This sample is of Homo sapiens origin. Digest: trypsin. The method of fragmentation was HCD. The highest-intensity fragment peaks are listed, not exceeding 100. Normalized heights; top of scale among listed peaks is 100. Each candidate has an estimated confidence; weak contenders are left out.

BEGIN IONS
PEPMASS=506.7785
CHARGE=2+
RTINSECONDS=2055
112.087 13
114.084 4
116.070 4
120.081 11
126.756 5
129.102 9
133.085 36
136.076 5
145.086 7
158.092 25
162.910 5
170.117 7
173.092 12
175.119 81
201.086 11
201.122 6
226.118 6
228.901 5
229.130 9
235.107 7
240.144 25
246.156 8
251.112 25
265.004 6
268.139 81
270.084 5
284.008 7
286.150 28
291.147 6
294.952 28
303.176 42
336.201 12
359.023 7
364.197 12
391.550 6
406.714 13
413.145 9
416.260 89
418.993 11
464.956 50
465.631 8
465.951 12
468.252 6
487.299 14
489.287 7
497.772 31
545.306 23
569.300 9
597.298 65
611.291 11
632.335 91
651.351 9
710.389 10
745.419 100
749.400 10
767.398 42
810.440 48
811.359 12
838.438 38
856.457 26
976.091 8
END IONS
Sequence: (pyro)-QRISELGAR (confidence 0.99)
Chemical formula: C42H73N15O14
Precursor mass error: -3.6 ppm
From protein: StAR-related lipid transfer protein 3 (STARD3, Q14849)
Peak assignments: 112.087 = imm(R-NH3), 158.092 = y(1)-NH3+, 175.119 = y(1)+, 201.122 = internal-IS, 226.118 = b(4)-NH3++, 229.130 = y(2)-NH3+, 240.144 = a(2)+, 246.156 = y(2)+, 251.112 = b(2)-NH3+, 268.139 = b(2)+, 286.150 = y(3)-NH3+, 303.176 = y(3)+, 364.197 = b(3)-NH3+, 416.260 = y(4)+, 468.252 = b(4)+, 497.772 = precursor-H2O++, 545.306 = y(5)+, 569.300 = a(5)+, 597.298 = b(5)+, 632.335 = y(6)+, 710.389 = b(6)+, 745.419 = y(7)+, 767.398 = b(7)+, 810.440 = a(8)+, 838.438 = b(8)+